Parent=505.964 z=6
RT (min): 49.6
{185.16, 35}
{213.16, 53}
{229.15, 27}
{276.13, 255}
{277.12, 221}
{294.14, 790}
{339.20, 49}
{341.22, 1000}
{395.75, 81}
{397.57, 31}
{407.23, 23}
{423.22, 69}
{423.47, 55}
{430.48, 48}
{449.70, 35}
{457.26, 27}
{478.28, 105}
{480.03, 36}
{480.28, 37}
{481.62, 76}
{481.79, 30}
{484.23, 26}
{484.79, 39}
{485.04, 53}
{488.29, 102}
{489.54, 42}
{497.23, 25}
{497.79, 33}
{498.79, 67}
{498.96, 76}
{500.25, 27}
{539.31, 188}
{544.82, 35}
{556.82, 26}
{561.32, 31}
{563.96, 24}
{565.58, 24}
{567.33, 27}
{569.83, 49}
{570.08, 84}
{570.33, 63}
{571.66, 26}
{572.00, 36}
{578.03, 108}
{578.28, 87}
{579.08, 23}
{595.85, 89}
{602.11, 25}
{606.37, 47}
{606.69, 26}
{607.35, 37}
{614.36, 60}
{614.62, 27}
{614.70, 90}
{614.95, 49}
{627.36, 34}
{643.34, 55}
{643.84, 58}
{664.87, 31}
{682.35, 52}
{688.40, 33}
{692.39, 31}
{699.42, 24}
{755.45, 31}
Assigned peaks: y7(2+) 395.75, y11(3+) 397.57, y4 478.28, y10(2+) 539.31, b5 570.33, b16(3+) 571.66, b16(3+) iso1 572.00, y11(2+) 595.85, y5 606.37, b17(3+) 614.36, b17(3+) iso1 614.70, b6 627.36, b7 755.45
Best hit: TVRNVGKTLVTRTQGTKIASEALKGRVF
Chance of being right: 0.90
Chemical formula: C132H232N42O39 | Matched intensity: 17% | Backbone bonds with an ion: 9 of 27 | Observed mass: 3029.740 Da | Residues whose order the peaks leave open: T1-V5, T8-T16, A19-E21, A22-L23, G25-F28

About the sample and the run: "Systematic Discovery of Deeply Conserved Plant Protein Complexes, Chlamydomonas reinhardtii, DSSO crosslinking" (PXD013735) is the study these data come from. The biological source of the sample is Chlamydomonas reinhardtii. Co-fractionation and crosslinking mass spectrometry to discover conserved protein complexes in Chlamydomonas reinhardtii. A native cell extract was separated by size exclusion chromatography. Each fraction was crosslinked with DSSO and digested with trypsin or chymotrypsin, and each digest was run twice. Cleavage enzyme: chymotrypsin. How were the spectra acquired? On Orbitrap Fusion Lumos, using CID.